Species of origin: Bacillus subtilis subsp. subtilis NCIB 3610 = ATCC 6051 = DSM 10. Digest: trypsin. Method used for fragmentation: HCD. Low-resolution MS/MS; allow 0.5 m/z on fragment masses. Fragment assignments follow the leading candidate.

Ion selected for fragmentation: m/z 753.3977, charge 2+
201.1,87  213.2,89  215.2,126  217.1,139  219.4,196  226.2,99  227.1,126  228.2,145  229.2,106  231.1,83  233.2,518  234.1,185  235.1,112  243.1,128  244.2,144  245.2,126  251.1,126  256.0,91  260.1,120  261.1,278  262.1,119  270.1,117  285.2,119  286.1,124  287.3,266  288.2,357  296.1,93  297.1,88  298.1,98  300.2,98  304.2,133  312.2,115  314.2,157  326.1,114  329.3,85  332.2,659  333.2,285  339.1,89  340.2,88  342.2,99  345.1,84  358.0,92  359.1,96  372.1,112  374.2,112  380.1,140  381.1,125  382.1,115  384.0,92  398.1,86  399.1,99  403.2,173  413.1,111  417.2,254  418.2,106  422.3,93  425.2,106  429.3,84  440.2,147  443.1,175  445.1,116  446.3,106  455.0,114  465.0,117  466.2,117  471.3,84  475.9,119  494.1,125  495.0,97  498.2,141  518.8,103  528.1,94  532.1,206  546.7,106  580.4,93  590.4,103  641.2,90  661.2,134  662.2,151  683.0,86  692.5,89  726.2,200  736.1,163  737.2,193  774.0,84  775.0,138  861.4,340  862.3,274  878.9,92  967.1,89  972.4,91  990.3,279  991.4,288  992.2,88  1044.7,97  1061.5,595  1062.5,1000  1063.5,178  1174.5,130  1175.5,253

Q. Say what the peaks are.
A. 332.2 is b3, 1061.5 is y9, 861.4 is y7, 417.2 is y3, 314.2 is b3-H2O, 498.2 is b5-H2O, 661.2 is y5, 304.2 is a3 or y2, 1174.5 is y10, 972.4 is y8-H2O

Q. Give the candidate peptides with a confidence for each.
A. LAFIAESLEDLER
Probability correct: 99%

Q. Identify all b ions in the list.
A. b3.

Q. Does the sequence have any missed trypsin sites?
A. No missed cleavages.

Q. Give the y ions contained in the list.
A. y3, y5, y7, y9 and y10.

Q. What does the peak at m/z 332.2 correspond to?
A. m/z 332.2 corresponds to b3, i.e. the first 3 residues (LAF), charge 1+.